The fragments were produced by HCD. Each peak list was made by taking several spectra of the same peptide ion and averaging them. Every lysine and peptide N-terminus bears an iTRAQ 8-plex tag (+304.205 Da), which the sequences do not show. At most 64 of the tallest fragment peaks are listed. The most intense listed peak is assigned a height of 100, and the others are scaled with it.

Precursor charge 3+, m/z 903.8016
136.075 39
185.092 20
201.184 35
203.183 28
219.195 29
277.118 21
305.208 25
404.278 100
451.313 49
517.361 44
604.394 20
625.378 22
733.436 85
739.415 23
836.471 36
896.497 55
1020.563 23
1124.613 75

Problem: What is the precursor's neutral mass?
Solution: 2708.383 Da, the result of (m/z minus 1.00728) times 3.

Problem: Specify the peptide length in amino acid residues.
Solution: Number of residues: 19.

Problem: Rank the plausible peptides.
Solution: {"VLSEYLDMFEASPSPNSSK": 0.99}

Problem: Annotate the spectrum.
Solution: 451.313: y1, 625.378: y3, 739.415: y4, 836.471: y5, 1020.563: y7, 404.278: b1, 517.361: b2, 604.394: b3, 733.436: b4, 896.497: b5, 1124.613: b7, 185.092: int(SP), 277.118: int(FE), 136.075: imm. Y, 305.208: tag ion